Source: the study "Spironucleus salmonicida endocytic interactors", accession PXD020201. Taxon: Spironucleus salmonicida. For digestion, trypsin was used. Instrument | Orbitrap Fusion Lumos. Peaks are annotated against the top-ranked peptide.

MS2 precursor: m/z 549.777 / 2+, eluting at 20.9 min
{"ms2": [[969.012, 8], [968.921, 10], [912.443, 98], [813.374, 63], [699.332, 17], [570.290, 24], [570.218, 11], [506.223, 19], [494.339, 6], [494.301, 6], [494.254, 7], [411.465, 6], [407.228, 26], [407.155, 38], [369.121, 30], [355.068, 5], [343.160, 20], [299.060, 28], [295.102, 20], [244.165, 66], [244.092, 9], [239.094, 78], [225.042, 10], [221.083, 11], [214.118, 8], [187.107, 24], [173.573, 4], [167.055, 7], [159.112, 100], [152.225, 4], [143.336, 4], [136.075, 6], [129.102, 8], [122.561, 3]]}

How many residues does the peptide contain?
Residues: 9.

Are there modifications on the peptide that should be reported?
No, none.

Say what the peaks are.
244.165: y2, 407.228: y3, 570.290: y4, 699.332: y5, 813.374: y6, 912.443: y7, 187.107: b2, 129.102: y1-H2O, 159.112: a2, 214.118: int. VN, 244.092: int. NE, 343.160: int. VNE, 407.155: int. NEY, 506.223: int. VNEY, 570.218: int. NEYY, 136.075: immonium Y

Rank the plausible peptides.
SVVNEYYPK, probability 99%

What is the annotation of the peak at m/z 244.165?
The ion at m/z 244.165 is y2, corresponding to the last 2 residues (PK), charge 1+.

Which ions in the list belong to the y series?
y2, y3, y4, y5, y6 and y7.